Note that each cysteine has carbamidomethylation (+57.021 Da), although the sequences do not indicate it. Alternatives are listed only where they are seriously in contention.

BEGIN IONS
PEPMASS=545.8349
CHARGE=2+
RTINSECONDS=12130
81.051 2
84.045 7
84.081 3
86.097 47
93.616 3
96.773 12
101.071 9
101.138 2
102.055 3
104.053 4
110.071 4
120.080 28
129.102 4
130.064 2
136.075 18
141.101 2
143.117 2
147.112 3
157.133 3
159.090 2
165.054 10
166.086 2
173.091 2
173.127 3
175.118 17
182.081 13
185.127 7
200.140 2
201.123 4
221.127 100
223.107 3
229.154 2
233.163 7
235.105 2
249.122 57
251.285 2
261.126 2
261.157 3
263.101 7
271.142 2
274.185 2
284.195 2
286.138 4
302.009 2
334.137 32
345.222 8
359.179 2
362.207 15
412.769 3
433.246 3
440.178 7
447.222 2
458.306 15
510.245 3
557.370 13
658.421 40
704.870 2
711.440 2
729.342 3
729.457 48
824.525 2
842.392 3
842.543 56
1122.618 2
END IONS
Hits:
- TFLATVLAVR (confident, 99%)
Modified residues: none
Monoisotopic mass: 1089.6546 Da
Mass error: +0.6 ppm
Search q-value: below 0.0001
Precursor neutral mass: 1089.655 Da
Order taken from the database: T1-F2
Explained peaks: imm(L/I) = 86.097 | imm(F) = 120.080 | internal LA-CO = 157.133 | internal AT = 173.091 | internal TV-CO = 173.127 | y1 = 175.118 | internal LA = 185.127 | internal TV = 201.123 | a2 = 221.127 | internal FL-CO = 233.163 | b2 = 249.122 | internal FL = 261.157 | y2 = 274.185 | internal VLA = 284.195 | y3 = 345.222 | b3 = 362.207 | y8-H2O++ = 412.769 | b4 = 433.246 | y4 = 458.306 | y5 = 557.370 | y6 = 658.421 | y7-H2O = 711.440 | y7 = 729.457 | y8-H2O = 824.525 | y8 = 842.543

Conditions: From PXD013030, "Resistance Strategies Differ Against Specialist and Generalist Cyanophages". The sample: organism: Synechococcus; treatment: cyanophage infection. Peptides were produced with trypsin as the protease. Peptides were fragmented with HCD and the spectra were recorded on Q Exactive.